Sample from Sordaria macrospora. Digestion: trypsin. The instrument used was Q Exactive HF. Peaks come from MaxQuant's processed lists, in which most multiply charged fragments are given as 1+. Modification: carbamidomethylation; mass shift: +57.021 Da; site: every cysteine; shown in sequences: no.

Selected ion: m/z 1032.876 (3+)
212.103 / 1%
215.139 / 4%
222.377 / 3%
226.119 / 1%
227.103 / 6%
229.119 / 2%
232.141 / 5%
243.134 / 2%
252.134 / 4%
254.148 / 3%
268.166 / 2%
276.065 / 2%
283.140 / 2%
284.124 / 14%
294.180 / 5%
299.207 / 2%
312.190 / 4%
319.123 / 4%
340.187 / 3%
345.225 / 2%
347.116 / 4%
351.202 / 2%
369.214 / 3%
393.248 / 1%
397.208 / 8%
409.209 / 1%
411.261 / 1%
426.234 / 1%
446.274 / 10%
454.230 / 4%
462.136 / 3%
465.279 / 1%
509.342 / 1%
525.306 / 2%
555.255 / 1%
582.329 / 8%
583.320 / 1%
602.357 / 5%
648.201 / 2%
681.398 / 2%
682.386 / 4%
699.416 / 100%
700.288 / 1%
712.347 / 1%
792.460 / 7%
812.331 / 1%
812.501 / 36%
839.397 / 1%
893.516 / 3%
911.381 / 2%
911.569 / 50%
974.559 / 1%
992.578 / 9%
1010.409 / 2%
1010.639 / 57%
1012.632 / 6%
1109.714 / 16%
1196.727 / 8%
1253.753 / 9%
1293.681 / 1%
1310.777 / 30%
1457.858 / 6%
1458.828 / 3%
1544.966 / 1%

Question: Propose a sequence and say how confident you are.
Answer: GPELGKPITVGEDCWFGGSVVVLPGVTIGR [very strong]

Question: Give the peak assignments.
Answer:
y2	232.14
y3	345.23
y4	446.27
y6	602.36
y7	699.42
y8	812.50
y9	911.57
y10	1010.64
y11	1109.71
y12	1196.73
y13	1253.75
y14	1310.78
y15	1457.86
b3	284.12
b4	397.21
b5	454.23
b6	582.33
b7++	340.19
b8	792.46
b9	893.52
b10	992.58
b11++	525.31
b13	1293.68
y7-H2O	681.40
y7-NH3	682.39
b10-H2O	974.56
a4	369.21
a5	426.23
int IT	215.14
int PE	227.10
int EL	243.13
int PGV	254.15
int LPG	268.17
int DC	276.07
int PIT-H2O	294.18
int LGK	299.21
int PIT	312.19
int CW-CO	319.12
int CW	347.12
int PITV	411.26

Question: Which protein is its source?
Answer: Maltose/galactoside acetyltransferase domain-containing protein (SMACR_08658, A0A8S8ZKL0), residues 163 to 192.

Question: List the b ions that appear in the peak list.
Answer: b3, b4, b5, b6, b7, b8, b9, b10, b11 and b13.